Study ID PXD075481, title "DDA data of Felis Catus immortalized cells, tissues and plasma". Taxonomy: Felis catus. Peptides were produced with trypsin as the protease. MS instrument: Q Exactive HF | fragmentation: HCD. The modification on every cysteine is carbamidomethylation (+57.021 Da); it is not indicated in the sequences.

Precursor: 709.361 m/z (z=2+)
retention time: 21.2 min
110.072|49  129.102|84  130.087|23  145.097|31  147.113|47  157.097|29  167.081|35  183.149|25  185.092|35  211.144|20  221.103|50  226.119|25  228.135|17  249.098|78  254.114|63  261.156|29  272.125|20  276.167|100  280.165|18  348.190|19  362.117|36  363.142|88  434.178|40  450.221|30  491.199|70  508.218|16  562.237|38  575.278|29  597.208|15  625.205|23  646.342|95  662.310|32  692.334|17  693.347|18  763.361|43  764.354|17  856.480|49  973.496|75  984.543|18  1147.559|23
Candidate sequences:
  [Gln->pyro-Glu]-QHNAGAPLPVSSEK (99%)
Molecular formula: C61H96N18O21
Monoisotopic mass: 1416.6997 Da
Bond coverage: 8 of 13
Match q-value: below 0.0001
From protein: Exocyst complex component Sec3 PIP2-binding N-terminal domain-containing protein (EXOC1, A0ABI7W1P4)
Position in protein: 588-601
Measured neutral mass: 1416.707 Da
Order not shown by the fragments: Q1-H2, P7-L8, P9-V10, S11-E13
Peaks accounted for:
m/z 110.072: H immonium
m/z 129.102: y1-H2O
m/z 130.087: y1-NH3
m/z 147.113: y1
m/z 183.149: internal-PL-CO
m/z 211.144: internal-PL
m/z 221.103: a2
m/z 226.119: internal-GAP
m/z 249.098: b2
m/z 363.142: b3
m/z 434.178: b4
m/z 450.221: y4
m/z 491.199: b5
m/z 562.237: b6
m/z 646.342: y6
m/z 856.480: y8
m/z 984.543: y10